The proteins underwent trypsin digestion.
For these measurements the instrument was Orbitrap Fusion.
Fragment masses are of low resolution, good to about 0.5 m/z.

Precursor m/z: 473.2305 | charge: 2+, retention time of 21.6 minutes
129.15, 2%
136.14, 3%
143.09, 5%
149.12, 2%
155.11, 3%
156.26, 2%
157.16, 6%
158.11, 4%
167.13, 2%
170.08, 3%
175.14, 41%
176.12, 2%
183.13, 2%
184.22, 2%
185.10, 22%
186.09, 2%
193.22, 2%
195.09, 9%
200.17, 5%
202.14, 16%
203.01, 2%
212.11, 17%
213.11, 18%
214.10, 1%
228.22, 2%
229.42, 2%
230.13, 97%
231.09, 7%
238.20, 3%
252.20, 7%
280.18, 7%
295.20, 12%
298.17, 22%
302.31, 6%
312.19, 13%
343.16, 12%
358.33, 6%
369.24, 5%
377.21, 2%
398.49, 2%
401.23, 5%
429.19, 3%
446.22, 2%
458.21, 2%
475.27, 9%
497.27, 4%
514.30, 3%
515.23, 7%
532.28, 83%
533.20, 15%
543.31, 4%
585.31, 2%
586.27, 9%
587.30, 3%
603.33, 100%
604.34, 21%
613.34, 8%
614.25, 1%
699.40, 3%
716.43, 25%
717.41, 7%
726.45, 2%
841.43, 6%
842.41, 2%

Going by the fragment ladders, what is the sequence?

Precursor m/z 473.2305 at 2+ works out to 944.446 Da neutral mass.

y ions in order from the C-terminus, measured from water plus a proton (19.018):
y1 175.14: +156.12 = R
y2 312.19: +137.05 = H
y3 475.27: +163.08 = Y
y4 532.28: +57.01 = G
y5 603.33: +71.05 = A
y6 716.43: +113.10 = L/I
From the last y ion to the intact peptide (MH+): 229.02 = a gap that fits D + N, or K/Q + T (order open)

b-ion series, N-terminus onward, starting at 1.007 (a proton):
b2 230.13: +229.12 = a gap that fits D + N, or K/Q + T (order open)
b3 343.16: +113.03 = L/I

Together the steps give <gap 229.12>LAGYHR, with each open stretch written as its mass. Mass does not tell L from I, so L stands for either.

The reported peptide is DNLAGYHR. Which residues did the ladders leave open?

229.12: DN, 229.070 by calculation
Its calculated mass is 944.446 Da, and the precursor gives 944.446.

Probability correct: 99%
Matched peaks:
136.14	immonium Y
157.16	y1-H2O
175.14	y1
202.14	a2
212.11	b2-H2O
213.11	b2-NH3
230.13	b2
295.20	y2-NH3
302.31	y5^2
312.19	y2
343.16	b3
475.27	y3
514.30	y4-H2O
515.23	y4-NH3
532.28	y4
533.20	y4 isotope
585.31	y5-H2O
586.27	y5-NH3
587.30	y5-NH3 isotope
603.33	y5
604.34	y5 isotope
699.40	y6-NH3
716.43	y6
717.41	y6 isotope